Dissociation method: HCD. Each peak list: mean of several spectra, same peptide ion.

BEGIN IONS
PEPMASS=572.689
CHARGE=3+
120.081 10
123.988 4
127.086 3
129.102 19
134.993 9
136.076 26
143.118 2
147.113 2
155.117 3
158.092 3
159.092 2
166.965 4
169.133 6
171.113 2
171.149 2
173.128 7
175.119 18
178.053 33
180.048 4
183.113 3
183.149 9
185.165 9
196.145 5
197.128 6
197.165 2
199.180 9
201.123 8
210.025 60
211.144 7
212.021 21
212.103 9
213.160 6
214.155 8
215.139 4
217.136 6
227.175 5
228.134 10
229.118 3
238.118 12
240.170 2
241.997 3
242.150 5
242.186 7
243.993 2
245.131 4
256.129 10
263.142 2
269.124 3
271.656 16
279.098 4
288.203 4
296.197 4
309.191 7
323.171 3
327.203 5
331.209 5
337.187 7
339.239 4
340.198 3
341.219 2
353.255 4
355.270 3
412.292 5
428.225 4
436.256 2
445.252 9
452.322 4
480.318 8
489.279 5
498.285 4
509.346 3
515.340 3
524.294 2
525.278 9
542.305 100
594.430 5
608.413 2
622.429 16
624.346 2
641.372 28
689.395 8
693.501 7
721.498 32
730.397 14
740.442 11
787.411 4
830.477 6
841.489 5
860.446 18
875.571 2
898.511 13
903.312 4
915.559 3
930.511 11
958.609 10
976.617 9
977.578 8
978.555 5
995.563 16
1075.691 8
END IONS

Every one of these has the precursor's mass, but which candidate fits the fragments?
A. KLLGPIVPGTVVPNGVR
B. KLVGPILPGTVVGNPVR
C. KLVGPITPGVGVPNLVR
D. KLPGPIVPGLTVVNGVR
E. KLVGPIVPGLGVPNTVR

KLLGPIVPGTVVPNGVR, option A. Count the b and y ions that match: 20 for A, 15 for B, 3 for C, 6 for D and 4 for E.

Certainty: very strong, 99%
What each peak is: 542.31 is y5 | 721.50 is b7 | 641.37 is y6 | 175.12 is y1 | 995.56 is y10 | 271.66 is y5++ | 622.43 is b6 | 898.51 is y9 | 238.12 is int(PGT-H2O) | 740.44 is y7 | 256.13 is int(PGT) | 958.61 is b10-H2O | 185.17 is int(IV-CO) | 976.62 is b10 | 212.10 is int(PN) | 183.15 is int(PI-CO) | 199.18 is int(LL-CO) | 525.28 is y5-NH3 | 445.25 is y4 | 1075.69 is b11 | 201.12 is int(TV) | 211.14 is int(PI) | 693.50 is a7 | 173.13 is int(TV-CO) | 242.19 is b2 | 197.13 is int(VP) | 169.13 is b3-H2O++ | 213.16 is int(IV) | 841.49 is y8 | 331.21 is y3 | 594.43 is a6 | 227.18 is int(LL) | 412.29 is b4 | 489.28 is y10-H2O++ | 428.23 is y4-NH3 | 498.29 is y10++ | 296.20 is int(VVP) | 158.09 is y1-NH3 | 509.35 is b5 | 355.27 is b3 | 269.12 is int(PNG) | 183.11 is int(TV-H2O) | 143.12 is int(LG-CO) | 263.14 is y5-NH3++ | 875.57 is b9 | 171.11 is int(LG) | 624.35 is y6-NH3